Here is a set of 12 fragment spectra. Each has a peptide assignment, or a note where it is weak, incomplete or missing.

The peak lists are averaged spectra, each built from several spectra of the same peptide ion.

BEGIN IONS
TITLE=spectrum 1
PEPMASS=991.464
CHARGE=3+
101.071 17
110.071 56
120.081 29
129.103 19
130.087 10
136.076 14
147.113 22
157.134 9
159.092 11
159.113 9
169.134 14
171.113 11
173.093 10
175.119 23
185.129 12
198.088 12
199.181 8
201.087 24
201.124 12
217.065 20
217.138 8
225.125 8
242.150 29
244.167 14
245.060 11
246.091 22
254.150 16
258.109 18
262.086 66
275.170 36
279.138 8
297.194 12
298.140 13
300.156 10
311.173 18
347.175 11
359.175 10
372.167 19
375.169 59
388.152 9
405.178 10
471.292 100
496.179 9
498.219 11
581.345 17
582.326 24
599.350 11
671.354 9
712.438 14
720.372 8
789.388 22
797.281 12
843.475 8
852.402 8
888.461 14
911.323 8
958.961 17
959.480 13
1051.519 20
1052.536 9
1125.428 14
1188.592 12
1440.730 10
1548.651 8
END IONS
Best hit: M(ox)NIIN(deam)GGEHADNN(deam)VDIQEFMIQPVGAK, about even, 45%; else M(ox)NIIN(deam)GGEHADN(deam)NVDIQEFMIQPVGAK, less likely, 35%; else M(ox)NIINGGEHADN(deam)N(deam)VDIQEFMIQPVGAK, less likely, 10%
Peak labels for the first candidate: 101.071 imm Q, 110.071 imm H, 120.081 imm F, 129.103 y1-H2O+, 130.087 y1-NH3+, 147.113 y1+, 198.088 b2-CH4SO+, 201.124 y2-NH3+, 242.150 IQ internal, 245.060 b2-NH3+, 254.150 PVG internal, 258.109 QE internal, 262.086 b2+, 275.170 y3+, 311.173 b3-CH4SO+, 347.175 a3+, 375.169 b3+, 405.178 QEF internal, 471.292 y5+, 582.326 y6-NH3+, 599.350 y6+, 712.438 y7+, 843.475 y8+, 1548.651 b15-CH4SO+

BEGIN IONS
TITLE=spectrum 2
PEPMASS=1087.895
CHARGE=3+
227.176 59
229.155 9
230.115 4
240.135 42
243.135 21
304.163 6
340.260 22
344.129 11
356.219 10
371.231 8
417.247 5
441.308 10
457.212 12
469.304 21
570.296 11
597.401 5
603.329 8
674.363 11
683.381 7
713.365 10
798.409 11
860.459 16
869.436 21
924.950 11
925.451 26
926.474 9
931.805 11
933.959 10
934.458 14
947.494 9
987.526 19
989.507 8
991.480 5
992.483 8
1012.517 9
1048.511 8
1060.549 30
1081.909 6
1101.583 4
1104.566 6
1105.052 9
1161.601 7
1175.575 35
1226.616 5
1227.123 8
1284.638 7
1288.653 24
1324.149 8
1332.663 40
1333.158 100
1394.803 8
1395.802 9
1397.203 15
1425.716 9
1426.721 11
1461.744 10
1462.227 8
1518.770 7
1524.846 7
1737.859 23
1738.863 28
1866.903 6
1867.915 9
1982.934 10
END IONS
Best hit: LLLEKPDMLLLDEPTN(deam)HLDAESVAWLER, almost certain, 99%
Elemental formula: C146H233N35O47S; Monoisotopic mass: 3260.6639 Da; Backbone bonds with an ion: 22 of 27
Peak labels: 227.176 b2+, 243.135 LE internal, 304.163 y2+, 340.260 b3+, 344.129 PDM internal, 356.219 LLE internal, 371.231 LEK internal, 417.247 y3+, 441.308 a4+, 457.212 PDML internal, 469.304 b4+, 570.296 PDMLL internal, 597.401 b5+, 603.329 y4+, 674.363 y5+, 683.381 PDMLLL internal, 713.365 y12++, 860.459 y7+, 925.451 y16-H2O++, 934.458 y16++, 987.526 b17++, 989.507 y8+, 1012.517 y26+++, 1048.511 y18++, 1060.549 y9+, 1081.909 precursor-H2O+++, 1101.583 b19++, 1105.052 y19++, 1161.601 y20++, 1175.575 y10+, 1227.123 y21++, 1284.638 y22++, 1288.653 y11+, 1324.149 y23-H2O++, 1333.158 y23++, 1394.803 b12+, 1395.802 b12+ iso1, 1397.203 y24++, 1425.716 y12+, 1426.721 y12+ iso1, 1461.744 y25++, 1462.227 y25++ iso1, 1738.863 y15+, 1867.915 y16+, 1982.934 y17+

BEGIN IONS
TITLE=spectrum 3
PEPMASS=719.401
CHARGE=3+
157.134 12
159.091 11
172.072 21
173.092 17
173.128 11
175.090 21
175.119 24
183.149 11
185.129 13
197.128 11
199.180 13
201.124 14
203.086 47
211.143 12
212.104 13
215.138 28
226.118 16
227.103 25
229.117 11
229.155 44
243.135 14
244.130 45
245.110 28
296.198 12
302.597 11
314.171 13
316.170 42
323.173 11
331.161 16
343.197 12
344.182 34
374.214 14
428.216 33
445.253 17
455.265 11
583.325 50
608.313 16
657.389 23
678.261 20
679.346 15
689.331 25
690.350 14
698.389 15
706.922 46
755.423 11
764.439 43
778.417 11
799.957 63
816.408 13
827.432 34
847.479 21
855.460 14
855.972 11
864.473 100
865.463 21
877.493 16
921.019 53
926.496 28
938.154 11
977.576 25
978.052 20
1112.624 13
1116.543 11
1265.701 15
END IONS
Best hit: MALLEADVALPVVREFINR, highly likely, 90%
Elemental formula: C97H162N26O27S; Monoisotopic mass: 2155.1823 Da; Backbone bonds with an ion: 8 of 18
Peak labels: 175.090 a2+, 175.119 y1+, 203.086 b2+, 296.198 PVV internal, 314.171 LEA internal, 316.170 b3+, 657.389 y11++, 706.922 y12++, 764.439 y13++, 799.957 y14++, 855.972 y15-NH3++, 864.473 y15++, 921.019 y16++, 1112.624 y9-NH3+

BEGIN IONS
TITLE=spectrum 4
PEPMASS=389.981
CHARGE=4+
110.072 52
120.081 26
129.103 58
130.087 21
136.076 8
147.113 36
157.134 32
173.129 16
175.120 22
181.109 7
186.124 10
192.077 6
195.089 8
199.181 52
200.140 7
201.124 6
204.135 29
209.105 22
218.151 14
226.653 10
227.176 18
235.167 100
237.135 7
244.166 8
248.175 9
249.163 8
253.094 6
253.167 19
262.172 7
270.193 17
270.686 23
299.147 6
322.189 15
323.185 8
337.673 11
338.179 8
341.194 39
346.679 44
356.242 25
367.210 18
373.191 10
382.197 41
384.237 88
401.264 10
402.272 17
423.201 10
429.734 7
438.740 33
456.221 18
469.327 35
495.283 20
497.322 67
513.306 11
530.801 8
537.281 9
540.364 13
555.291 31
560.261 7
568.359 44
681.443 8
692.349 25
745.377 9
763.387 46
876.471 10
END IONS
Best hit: LRNIAIIAHVDHGK, almost certain, 99%
Elemental formula: C69H117N23O18; Monoisotopic mass: 1555.8947 Da; Backbone bonds with an ion: 12 of 13
Peak labels: 110.072 imm H, 129.103 y1-H2O+, 130.087 y1-NH3+, 147.113 y1+, 181.109 AH-CO internal, 186.124 y2-H2O+, 195.089 HG internal, 199.181 II-CO internal, 204.135 y2+, 209.105 AH internal, 227.176 II internal, 237.135 HV internal, 249.163 b4++, 253.094 DH internal, 253.167 b2-NH3+, 270.193 b2+, 322.189 IAH internal, 323.185 y3-H2O+, 337.673 y6-H2O++, 338.179 y6-H2O++ iso1, 341.194 y3+, 346.679 y6++, 356.242 a3+, 367.210 b3-NH3+, 373.191 y7-H2O++, 382.197 y7++, 384.237 b3+, 423.201 AHVD internal, 429.734 y8-H2O++, 438.740 y8++, 456.221 y4+, 469.327 a4+, 495.283 y9++, 497.322 b4+, 530.801 y10++, 537.281 y5-H2O+, 540.364 a5+, 555.291 y5+, 568.359 b5+, 681.443 b6+, 692.349 y6+, 745.377 y7-H2O+, 763.387 y7+, 876.471 y8+

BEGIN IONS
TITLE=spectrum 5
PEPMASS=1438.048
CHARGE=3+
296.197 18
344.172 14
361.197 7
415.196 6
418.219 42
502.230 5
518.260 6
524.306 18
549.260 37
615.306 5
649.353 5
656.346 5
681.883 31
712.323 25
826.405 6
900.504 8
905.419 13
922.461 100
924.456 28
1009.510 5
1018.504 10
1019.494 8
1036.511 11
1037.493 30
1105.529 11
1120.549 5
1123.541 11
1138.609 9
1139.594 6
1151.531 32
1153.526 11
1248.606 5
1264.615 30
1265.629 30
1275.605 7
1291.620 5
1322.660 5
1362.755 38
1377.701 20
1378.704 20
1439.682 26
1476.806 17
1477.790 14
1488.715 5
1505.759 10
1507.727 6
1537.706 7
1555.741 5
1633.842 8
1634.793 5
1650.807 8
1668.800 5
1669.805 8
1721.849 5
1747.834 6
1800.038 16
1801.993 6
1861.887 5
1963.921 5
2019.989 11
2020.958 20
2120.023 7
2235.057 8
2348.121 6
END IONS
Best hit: LSLYTAC(cam)GGISPAYTLPVVLDVGTN(deam)N(deam)QQLLNDPLYMGWR, highly likely, 90%
Elemental formula: C194H299N47O60S2; Monoisotopic mass: 4311.1232 Da; Backbone bonds with an ion: 16 of 38
Peak labels: 296.197 b3-H2O+, 344.172 y2-NH3+, 361.197 y2+, 418.219 y3+, 524.306 PVVLD internal, 549.260 y4+, 649.353 b6+, 712.323 y5+, 905.419 b9-H2O+, 922.461 y7+, 1018.504 b10-H2O+, 1019.494 b10-H2O+ iso1, 1036.511 b10+, 1037.493 y8+, 1105.529 b11-H2O+, 1123.541 b11+, 1151.531 y9+, 1264.615 y10+, 1265.629 y22-NH3++, 1291.620 b13+, 1322.660 y23++, 1377.701 y11+, 1378.704 y11+ iso1, 1488.715 y12-NH3+, 1505.759 y12+, 1555.741 b15+, 1650.807 b16-H2O+

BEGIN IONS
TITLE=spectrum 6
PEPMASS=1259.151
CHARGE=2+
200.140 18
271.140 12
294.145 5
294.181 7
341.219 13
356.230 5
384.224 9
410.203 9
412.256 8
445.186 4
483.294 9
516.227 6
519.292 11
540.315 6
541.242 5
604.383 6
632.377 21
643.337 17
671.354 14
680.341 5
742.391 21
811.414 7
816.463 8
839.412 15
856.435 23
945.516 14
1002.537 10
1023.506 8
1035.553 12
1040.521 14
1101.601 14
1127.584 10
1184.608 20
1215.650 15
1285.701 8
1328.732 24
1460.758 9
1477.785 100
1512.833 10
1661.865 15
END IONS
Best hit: LQVAAGMANPSPPVGPALGQQGVNIM, highly likely, 90%
Elemental formula: C109H181N31O33S2; Monoisotopic mass: 2516.2879 Da; Backbone bonds with an ion: 10 of 25
Peak labels: 271.140 GVN internal, 294.181 PPV internal, 341.219 b3+, 384.224 GVNI internal, 412.256 b4+, 483.294 b5+, 519.292 PPVGPA internal, 540.315 b6+, 671.354 b7+, 742.391 b8+, 839.412 b9-NH3+, 856.435 b9+, 1040.521 b11+, 1127.584 y11+, 1184.608 y12+, 1460.758 y15-NH3+, 1477.785 y15+, 1661.865 y17+

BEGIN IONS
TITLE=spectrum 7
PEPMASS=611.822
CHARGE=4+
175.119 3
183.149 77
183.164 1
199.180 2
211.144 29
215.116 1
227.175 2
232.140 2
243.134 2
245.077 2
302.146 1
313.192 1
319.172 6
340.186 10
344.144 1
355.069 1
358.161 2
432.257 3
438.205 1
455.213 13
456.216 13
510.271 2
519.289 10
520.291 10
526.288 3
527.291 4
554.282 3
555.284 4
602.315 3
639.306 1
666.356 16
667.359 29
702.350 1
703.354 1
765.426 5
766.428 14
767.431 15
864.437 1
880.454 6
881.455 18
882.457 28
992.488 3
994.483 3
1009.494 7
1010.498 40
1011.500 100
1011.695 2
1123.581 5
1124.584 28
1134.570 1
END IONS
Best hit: LLVIIGPC(cam)SIHDLTAAMEYATR, about even, 60%
Peak labels: 175.119 y1+, 199.180 a2+, 227.175 b2+, 510.271 y4+, 555.284 y10-NH3++, 639.306 y5+, 994.483 y18-H2O++

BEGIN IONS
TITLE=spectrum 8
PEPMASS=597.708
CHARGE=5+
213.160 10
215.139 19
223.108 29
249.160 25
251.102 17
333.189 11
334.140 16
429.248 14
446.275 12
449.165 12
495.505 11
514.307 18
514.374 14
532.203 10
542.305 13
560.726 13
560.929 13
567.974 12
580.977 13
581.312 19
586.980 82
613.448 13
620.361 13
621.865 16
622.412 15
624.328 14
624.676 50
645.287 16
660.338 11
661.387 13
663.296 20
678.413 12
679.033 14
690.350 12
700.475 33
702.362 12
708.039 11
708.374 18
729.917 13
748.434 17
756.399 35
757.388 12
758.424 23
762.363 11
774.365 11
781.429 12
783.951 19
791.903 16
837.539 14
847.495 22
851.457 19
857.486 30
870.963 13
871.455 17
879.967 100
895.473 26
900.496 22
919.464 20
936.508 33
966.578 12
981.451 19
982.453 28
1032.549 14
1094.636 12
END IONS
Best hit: LTN(deam)GFEVTSYIGGEGHNLQEHSVILIR, almost certain, 99%
Elemental formula: C132H206N36O43; Monoisotopic mass: 2983.5039 Da; Backbone bonds with an ion: 17 of 26
Peak labels: 213.160 VI internal, 215.139 b2+, 223.108 SY-CO internal, 251.102 SY internal, 334.140 GFE internal, 449.165 N(deam)GFE internal, 514.374 y4+, 567.974 y15+++, 586.980 y16+++, 613.448 y5+, 624.676 y17+++, 645.287 b6-H2O+, 661.387 y11++, 663.296 b6+, 679.033 y18+++, 700.475 y6+, 708.039 y19+++, 708.374 y19+++ iso1, 729.917 y12++, 758.424 y13++, 762.363 b7+, 837.539 y7+, 851.457 y15++, 870.963 y16-H2O++, 871.455 y16-NH3++, 879.967 y16++, 936.508 y17++, 966.578 y8+, 1094.636 y9+

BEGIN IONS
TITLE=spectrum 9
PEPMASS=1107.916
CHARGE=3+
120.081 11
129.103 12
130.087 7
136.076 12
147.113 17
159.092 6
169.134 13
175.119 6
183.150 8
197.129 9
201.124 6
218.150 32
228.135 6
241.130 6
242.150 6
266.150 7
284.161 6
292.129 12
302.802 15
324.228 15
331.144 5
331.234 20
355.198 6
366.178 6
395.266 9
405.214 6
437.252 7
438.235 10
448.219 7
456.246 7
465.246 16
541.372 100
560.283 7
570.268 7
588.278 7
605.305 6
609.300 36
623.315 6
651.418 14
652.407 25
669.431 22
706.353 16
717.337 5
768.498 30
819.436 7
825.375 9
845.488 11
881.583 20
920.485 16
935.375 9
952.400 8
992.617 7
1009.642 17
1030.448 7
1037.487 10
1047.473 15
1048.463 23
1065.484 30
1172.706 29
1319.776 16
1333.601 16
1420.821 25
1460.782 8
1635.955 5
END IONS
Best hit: LSNSWFC(cam)GLPGNPVSATLTFYQLVQPLLAK, almost certain, 99%
Elemental formula: C155H237N37O42S; Monoisotopic mass: 3320.7268 Da; Backbone bonds with an ion: 17 of 29
Peak labels: 120.081 imm F, 129.103 y1-H2O+, 130.087 y1-NH3+, 136.076 imm Y, 147.113 y1+, 159.092 imm W, 169.134 PV-CO internal, 197.129 PV internal, 201.124 b2+, 218.150 y2+, 228.135 VQ internal, 242.150 QL internal, 266.150 PVS-H2O internal, 284.161 PVS internal, 292.129 YQ internal, 324.228 PLL internal, 331.144 C(cam)GL internal, 331.234 y3+, 355.198 PVSA internal, 366.178 PGNP internal, 395.266 PLLA internal, 405.214 YQL internal, 456.246 PVSAT internal, 465.246 PGNPV internal, 541.372 y5+, 560.283 a5+, 570.268 b5-H2O+, 588.278 b5+, 652.407 y6-NH3+, 669.431 y6+, 717.337 b6-H2O+, 768.498 y7+, 881.583 y8+, 935.375 b8-NH3+, 952.400 b8+, 992.617 y9-NH3+, 1009.642 y9+, 1037.487 a9+, 1047.473 b9-H2O+, 1048.463 b9-NH3+, 1065.484 b9+, 1172.706 y10+, 1319.776 y11+, 1333.601 b12+, 1420.821 y12+, 1460.782 y26++

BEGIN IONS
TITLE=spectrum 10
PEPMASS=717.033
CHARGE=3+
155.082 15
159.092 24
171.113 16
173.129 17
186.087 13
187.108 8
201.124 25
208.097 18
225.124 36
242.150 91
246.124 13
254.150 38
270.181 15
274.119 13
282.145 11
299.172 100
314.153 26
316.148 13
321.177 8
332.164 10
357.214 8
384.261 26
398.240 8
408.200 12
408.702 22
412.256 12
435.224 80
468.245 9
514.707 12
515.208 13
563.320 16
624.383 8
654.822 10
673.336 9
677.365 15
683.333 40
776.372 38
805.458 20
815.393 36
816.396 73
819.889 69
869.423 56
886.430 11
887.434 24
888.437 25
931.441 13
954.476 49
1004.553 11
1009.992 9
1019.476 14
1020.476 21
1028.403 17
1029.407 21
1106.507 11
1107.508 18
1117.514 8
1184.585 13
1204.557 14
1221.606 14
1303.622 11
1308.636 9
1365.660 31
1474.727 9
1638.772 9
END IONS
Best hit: LQGIVSWGSGC(cam)AQKNKPGVY, almost certain, 99%
Elemental formula: C95H149N27O28S; Monoisotopic mass: 2148.0786 Da; Backbone bonds with an ion: 13 of 19
Peak labels: 155.082 PG internal, 159.092 imm W, 171.113 GI internal, 186.087 QG internal, 187.108 VS internal, 225.124 b2-NH3+, 242.150 b2+, 246.124 SW-CO internal, 254.150 PGV internal, 270.181 GIV internal, 274.119 SW internal, 282.145 b3-NH3+, 299.172 b3+, 357.214 GIVS internal, 384.261 a4+, 398.240 QGIV internal, 412.256 b4+, 435.224 y4+, 563.320 y5+, 654.822 y12++, 677.365 y6+, 683.333 y13++, 776.372 y14++, 805.458 y7+, 819.889 y15++, 869.423 y16++, 954.476 y18++, 1004.553 y9+, 1009.992 y19-NH3++, 1221.606 y11+, 1308.636 y12+, 1365.660 y13+, 1638.772 y15+

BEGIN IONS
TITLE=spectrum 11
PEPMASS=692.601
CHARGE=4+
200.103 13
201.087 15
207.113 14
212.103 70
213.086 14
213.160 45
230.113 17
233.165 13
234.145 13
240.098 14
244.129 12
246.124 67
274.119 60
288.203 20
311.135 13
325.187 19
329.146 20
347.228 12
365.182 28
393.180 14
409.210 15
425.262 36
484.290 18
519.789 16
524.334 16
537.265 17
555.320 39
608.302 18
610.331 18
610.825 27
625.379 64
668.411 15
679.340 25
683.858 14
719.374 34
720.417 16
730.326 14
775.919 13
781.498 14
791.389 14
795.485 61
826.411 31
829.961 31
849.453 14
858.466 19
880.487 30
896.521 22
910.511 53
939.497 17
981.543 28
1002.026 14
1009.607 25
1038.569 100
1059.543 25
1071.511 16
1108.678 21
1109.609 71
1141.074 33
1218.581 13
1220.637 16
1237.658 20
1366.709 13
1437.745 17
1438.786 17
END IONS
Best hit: LVSWYDN(deam)ETGYSN(deam)KVLDLIAHISK, almost certain, 99%
Elemental formula: C126H191N29O41; Monoisotopic mass: 2766.3752 Da; Backbone bonds with an ion: 12 of 23
Peak labels: 213.160 b2+, 234.145 y2+, 347.228 y3+, 484.290 y4+, 555.320 y5+, 668.411 y6+, 781.498 y7+, 829.961 y15++, 880.487 y16++, 896.521 y8+, 1009.607 y9+, 1108.678 y10+

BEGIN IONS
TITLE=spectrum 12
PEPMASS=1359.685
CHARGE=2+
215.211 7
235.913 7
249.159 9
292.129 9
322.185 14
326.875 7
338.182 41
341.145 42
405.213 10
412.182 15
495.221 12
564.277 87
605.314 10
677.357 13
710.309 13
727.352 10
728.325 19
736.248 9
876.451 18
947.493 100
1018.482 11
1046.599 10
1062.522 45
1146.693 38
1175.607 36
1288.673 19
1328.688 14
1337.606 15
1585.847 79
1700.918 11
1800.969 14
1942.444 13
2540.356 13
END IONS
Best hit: LYQPQDATTN(deam)PSLILN(deam)AAQIPEYR, highly likely, 90%
Elemental formula: C121H188N30O41; Monoisotopic mass: 2717.3548 Da; Backbone bonds with an ion: 11 of 23
Peak labels: 249.159 a2+, 292.129 YQ internal, 338.182 y2+, 341.145 PQD internal, 405.213 b3+, 412.182 PQDA internal, 564.277 y4+, 677.357 y5+, 728.325 b6-NH3+, 876.451 y7+, 947.493 y8+, 1018.482 b9+, 1062.522 y9+, 1175.607 y10+, 1288.673 y11+, 1585.847 y14+

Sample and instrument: Sample origin: Escherichia coli. Fragmentation | HCD.